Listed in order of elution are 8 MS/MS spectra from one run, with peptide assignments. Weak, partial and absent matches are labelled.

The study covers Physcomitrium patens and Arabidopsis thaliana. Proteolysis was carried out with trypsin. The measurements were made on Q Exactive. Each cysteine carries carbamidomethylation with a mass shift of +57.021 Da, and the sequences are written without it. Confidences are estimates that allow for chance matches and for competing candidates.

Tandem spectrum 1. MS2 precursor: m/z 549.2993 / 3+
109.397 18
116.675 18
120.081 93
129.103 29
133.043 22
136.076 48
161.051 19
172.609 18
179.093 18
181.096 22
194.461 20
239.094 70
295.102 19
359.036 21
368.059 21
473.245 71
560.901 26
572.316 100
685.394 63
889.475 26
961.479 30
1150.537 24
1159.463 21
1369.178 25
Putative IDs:
1. KQVQICGFLVSRPN | highly likely
Calculated monoisotopic mass: 1644.8770 Da; Mass error: -0.6 ppm; Order taken from the database: K1-C6, G7-F8, S11-N14
Marked peaks:
109.397 18 ?
116.675 18 ?
120.081 93 immonium F
129.103 29 ?
133.043 22 immonium C(cam)
136.076 48 ?
161.051 19 ?
172.609 18 ?
179.093 18 ?
181.096 22 ?
194.461 20 ?
239.094 70 ?
295.102 19 ?
359.036 21 ?
368.059 21 ?
473.245 71 y4
560.901 26 ?
572.316 100 y5
685.394 63 y6
889.475 26 y8
961.479 30 b8
1150.537 24 ?
1159.463 21 ?
1369.178 25 ?

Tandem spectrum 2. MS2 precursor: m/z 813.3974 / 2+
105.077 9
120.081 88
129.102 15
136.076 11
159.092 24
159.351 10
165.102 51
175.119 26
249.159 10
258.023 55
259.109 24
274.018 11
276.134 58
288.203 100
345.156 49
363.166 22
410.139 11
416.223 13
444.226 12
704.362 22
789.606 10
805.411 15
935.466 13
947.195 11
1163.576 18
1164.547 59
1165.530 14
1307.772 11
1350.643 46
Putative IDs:
1. FQSVTEETPFGN(deam)LR | almost certain
Calculated monoisotopic mass: 1624.7733 Da; Mass error: +4.3 ppm; Order taken from the database: F1-Q2, T5-E7, P9-N12
Marked peaks:
105.077 9 ?
120.081 88 immonium F
129.102 15 ?
136.076 11 ?
159.092 24 ?
159.351 10 ?
165.102 51 ?
175.119 26 y1
249.159 10 ?
258.023 55 ?
259.109 24 b2-NH3
274.018 11 ?
276.134 58 b2
288.203 100 y2
345.156 49 b3-H2O
363.166 22 b3
410.139 11 ?
416.223 13 ?
444.226 12 b4-H2O
704.362 22 y6
789.606 10 ?
805.411 15 y7
935.466 13 ?
947.195 11 ?
1163.576 18 ?
1164.547 59 y10
1165.530 14 ?
1307.772 11 ?
1350.643 46 y12

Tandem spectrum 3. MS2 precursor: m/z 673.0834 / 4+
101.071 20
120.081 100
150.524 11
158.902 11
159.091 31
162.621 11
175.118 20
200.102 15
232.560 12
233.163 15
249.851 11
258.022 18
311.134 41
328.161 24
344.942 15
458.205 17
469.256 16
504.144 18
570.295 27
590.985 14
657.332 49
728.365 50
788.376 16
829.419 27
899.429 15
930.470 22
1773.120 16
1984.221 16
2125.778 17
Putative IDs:
1. QAQFIASFPNRDPGTQTTASTFFR picked at isotope +1 | more likely than not
2. QAQFIASFPN(deam)RDPGTQTTASTFFR | less likely
Marked peaks for the first candidate:
101.071 20 a1
120.081 100 immonium F
150.524 11 ?
158.902 11 ?
159.091 31 ?
162.621 11 ?
175.118 20 y1
200.102 15 b2
232.560 12 ?
233.163 15 ?
249.851 11 ?
258.022 18 ?
311.134 41 b3-NH3
328.161 24 b3
344.942 15 ?
458.205 17 b4-NH3
469.256 16 y3
504.144 18 ?
570.295 27 y4
590.985 14 ?
657.332 49 y5
728.365 50 y6
788.376 16 ?
829.419 27 y7
899.429 15 ?
930.470 22 y8
1773.120 16 ?
1984.221 16 ?
2125.778 17 ?

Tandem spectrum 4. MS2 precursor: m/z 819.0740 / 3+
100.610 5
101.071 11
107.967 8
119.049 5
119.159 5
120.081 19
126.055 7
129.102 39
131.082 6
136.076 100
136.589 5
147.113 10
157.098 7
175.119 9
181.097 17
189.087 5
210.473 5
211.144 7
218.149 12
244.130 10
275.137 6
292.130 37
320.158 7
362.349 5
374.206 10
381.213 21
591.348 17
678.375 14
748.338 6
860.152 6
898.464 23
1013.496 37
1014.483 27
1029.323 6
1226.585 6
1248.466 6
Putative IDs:
1. GVYQFVDKYGANVDGYSPIYAK picked at isotope +1 | highly likely
Calculated monoisotopic mass: 2453.1903 Da; Order taken from the database: G1-V2, Q4-A11, N12-V13, G15-Y16, P18-I19
Marked peaks:
100.610 5 ?
101.071 11 immonium Q
107.967 8 ?
119.049 5 ?
119.159 5 ?
120.081 19 immonium F
126.055 7 ?
129.102 39 a2
131.082 6 ?
136.076 100 immonium Y
136.589 5 ?
147.113 10 y1
157.098 7 b2
175.119 9 ?
181.097 17 ?
189.087 5 ?
210.473 5 ?
211.144 7 int. PI
218.149 12 y2
244.130 10 int. DK
275.137 6 ?
292.130 37 int. YQ
320.158 7 b3
362.349 5 ?
374.206 10 int. PIY
381.213 21 y3
591.348 17 y5
678.375 14 y6
748.338 6 ?
860.152 6 ?
898.464 23 y8
1013.496 37 y9
1014.483 27 ?
1029.323 6 ?
1226.585 6 y11
1248.466 6 ?

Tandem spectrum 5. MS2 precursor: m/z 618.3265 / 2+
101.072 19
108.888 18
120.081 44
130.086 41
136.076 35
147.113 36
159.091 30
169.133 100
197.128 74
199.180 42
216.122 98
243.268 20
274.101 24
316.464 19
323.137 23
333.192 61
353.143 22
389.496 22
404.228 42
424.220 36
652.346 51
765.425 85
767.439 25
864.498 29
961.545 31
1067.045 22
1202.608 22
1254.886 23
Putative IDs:
1. EGSPVITFAWK picked at isotope +1 | almost certain
Calculated monoisotopic mass: 1233.6394 Da; Order taken from the database: E1-S3, T7-F8
Marked peaks:
101.072 19 ?
108.888 18 ?
120.081 44 immonium F
130.086 41 y1-NH3
136.076 35 ?
147.113 36 y1
159.091 30 immonium W
169.133 100 int. PV-CO
197.128 74 int. PV
199.180 42 ?
216.122 98 ?
243.268 20 ?
274.101 24 b3
316.464 19 ?
323.137 23 ?
333.192 61 y2
353.143 22 b4-H2O
389.496 22 ?
404.228 42 y3
424.220 36 ?
652.346 51 y5
765.425 85 y6
767.439 25 ?
864.498 29 y7
961.545 31 y8
1067.045 22 ?
1202.608 22 ?
1254.886 23 ?

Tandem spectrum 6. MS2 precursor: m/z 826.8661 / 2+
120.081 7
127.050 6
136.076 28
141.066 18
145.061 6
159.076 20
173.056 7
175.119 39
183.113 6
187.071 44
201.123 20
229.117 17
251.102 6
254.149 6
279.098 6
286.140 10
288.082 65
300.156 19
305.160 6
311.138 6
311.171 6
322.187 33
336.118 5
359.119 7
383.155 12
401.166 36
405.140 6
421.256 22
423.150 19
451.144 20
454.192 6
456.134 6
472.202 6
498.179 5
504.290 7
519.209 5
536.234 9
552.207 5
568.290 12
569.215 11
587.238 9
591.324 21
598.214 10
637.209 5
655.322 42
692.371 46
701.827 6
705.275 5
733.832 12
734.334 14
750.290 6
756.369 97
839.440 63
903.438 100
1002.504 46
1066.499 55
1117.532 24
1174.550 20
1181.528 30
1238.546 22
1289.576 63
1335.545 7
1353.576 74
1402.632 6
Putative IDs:
1. ADLN(deam)GDYFTSM(ox)VFR | almost certain
Calculated monoisotopic mass: 1651.7188 Da; Mass error: -0.7 ppm; Order taken from the database: A1-D2
Marked peaks:
120.081 7 immonium F
127.050 6 ?
136.076 28 immonium Y
141.066 18 ?
145.061 6 int. N(deam)G-CO
159.076 20 a2
173.056 7 int. N(deam)G
175.119 39 y1
183.113 6 ?
187.071 44 b2
201.123 20 int. DL-CO
229.117 17 int. DL
251.102 6 int. DY-CO
254.149 6 ?
279.098 6 int. DY
286.140 10 int. LN(deam)G
288.082 65 int. N(deam)GD
300.156 19 b3
305.160 6 y2-NH3
311.138 6 int. YF
311.171 6 ?
322.187 33 y2
336.118 5 int. GDY
359.119 7 ?
383.155 12 ?
401.166 36 int. DLN(deam)G
405.140 6 ?
421.256 22 y3
423.150 19 ?
451.144 20 int. N(deam)GDY
454.192 6 b5-H2O
456.134 6 ?
472.202 6 b5
498.179 5 ?
504.290 7 y4-CH4SO
519.209 5 ?
536.234 9 ?
552.207 5 ?
568.290 12 y4
569.215 11 b6-H2O
587.238 9 ?
591.324 21 y5-CH4SO
598.214 10 ?
637.209 5 ?
655.322 42 y5
692.371 46 y6-CH4SO
701.827 6 ?
705.275 5 ?
733.832 12 y12++
734.334 14 y12++ isotope
750.290 6 b7
756.369 97 y6
839.440 63 y7-CH4SO
903.438 100 y7
1002.504 46 y8-CH4SO
1066.499 55 y8
1117.532 24 y9-CH4SO
1174.550 20 y10-CH4SO
1181.528 30 y9
1238.546 22 y10
1289.576 63 y11-CH4SO
1335.545 7 ?
1353.576 74 y11
1402.632 6 ?

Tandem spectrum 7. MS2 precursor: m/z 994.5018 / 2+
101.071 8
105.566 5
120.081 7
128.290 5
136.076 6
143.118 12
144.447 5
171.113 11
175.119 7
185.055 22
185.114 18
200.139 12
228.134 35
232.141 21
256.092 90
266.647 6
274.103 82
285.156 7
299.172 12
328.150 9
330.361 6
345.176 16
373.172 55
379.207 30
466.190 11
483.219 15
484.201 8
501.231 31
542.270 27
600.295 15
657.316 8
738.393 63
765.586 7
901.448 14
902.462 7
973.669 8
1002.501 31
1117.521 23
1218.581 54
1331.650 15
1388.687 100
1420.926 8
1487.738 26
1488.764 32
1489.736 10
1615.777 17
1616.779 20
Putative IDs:
1. DSAVQVGLTDTYPVYFGR | highly likely
Calculated monoisotopic mass: 1986.9687 Da; Mass error: +10.2 ppm; From protein: Peroxidase (LOC112277786, A9TSH7); Order taken from the database: D1-A3, P13-V14
Marked peaks:
101.071 8 immonium Q
105.566 5 ?
120.081 7 immonium F
128.290 5 ?
136.076 6 immonium Y
143.118 12 int. AV-CO
144.447 5 ?
171.113 11 int. AV
175.119 7 y1
185.055 22 b2-H2O
185.114 18 ?
200.139 12 int. VQ-CO
228.134 35 int. VQ
232.141 21 y2
256.092 90 b3-H2O
266.647 6 ?
274.103 82 b3
285.156 7 int. QVG
299.172 12 int. AVQ
328.150 9 ?
330.361 6 ?
345.176 16 a4
373.172 55 b4
379.207 30 y3
466.190 11 ?
483.219 15 b5-H2O
484.201 8 b5-NH3
501.231 31 b5
542.270 27 y4
600.295 15 b6
657.316 8 b7
738.393 63 y6
765.586 7 ?
901.448 14 y7
902.462 7 ?
973.669 8 ?
1002.501 31 y8
1117.521 23 y9
1218.581 54 y10
1331.650 15 y11
1388.687 100 y12
1420.926 8 ?
1487.738 26 y13
1488.764 32 ?
1489.736 10 ?
1615.777 17 ?
1616.779 20 ?

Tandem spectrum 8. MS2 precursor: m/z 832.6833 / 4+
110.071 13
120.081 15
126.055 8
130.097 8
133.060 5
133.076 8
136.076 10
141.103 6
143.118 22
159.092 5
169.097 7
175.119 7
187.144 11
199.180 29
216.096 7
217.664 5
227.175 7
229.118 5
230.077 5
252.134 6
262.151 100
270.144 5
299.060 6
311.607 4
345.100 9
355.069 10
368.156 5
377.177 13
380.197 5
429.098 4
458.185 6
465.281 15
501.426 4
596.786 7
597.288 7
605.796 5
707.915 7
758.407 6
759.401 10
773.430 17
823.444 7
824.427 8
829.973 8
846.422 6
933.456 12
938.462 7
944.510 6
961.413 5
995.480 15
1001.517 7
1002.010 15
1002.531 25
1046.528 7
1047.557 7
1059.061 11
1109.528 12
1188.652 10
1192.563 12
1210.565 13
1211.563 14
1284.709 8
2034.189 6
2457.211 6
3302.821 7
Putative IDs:
1. IITHPNFN(deam)GNTLDNDIM(ox)LIKLSSPATLN(deam)SR | more likely than not
2. IITHPN(deam)FNGNTLDNDIM(ox)LIKLSSPATLN(deam)SR | less likely
From protein: Trypsin (P00761)
Marked peaks for the first candidate:
110.071 13 immonium H
120.081 15 immonium F
126.055 8 ?
130.097 8 ?
133.060 5 ?
133.076 8 ?
136.076 10 ?
141.103 6 int. PA-CO
143.118 22 ?
159.092 5 ?
169.097 7 int. PA
175.119 7 y1
187.144 11 ?
199.180 29 a2
216.096 7 int. NT
217.664 5 ?
227.175 7 b2
229.118 5 int. LD
230.077 5 int. DN
252.134 6 int. PAT-H2O
262.151 100 y2
270.144 5 int. PAT
299.060 6 ?
311.607 4 ?
345.100 9 int. DND
355.069 10 ?
368.156 5 ?
377.177 13 y3
380.197 5 y7++
429.098 4 ?
458.185 6 int. LDND
465.281 15 b4
501.426 4 ?
596.786 7 b11-H2O++
597.288 7 b11-NH3++
605.796 5 b11++
707.915 7 ?
758.407 6 ?
759.401 10 y7
773.430 17 ?
823.444 7 b7
824.427 8 ?
829.973 8 ?
846.422 6 y8
933.456 12 y9
938.462 7 b8
944.510 6 ?
961.413 5 ?
995.480 15 b9
1001.517 7 ?
1002.010 15 ?
1002.531 25 ?
1046.528 7 y10
1047.557 7 ?
1059.061 11 ?
1109.528 12 b10
1188.652 10 ?
1192.563 12 b11-H2O
1210.565 13 b11
1211.563 14 b11 isotope
1284.709 8 ?
2034.189 6 ?
2457.211 6 ?
3302.821 7 ?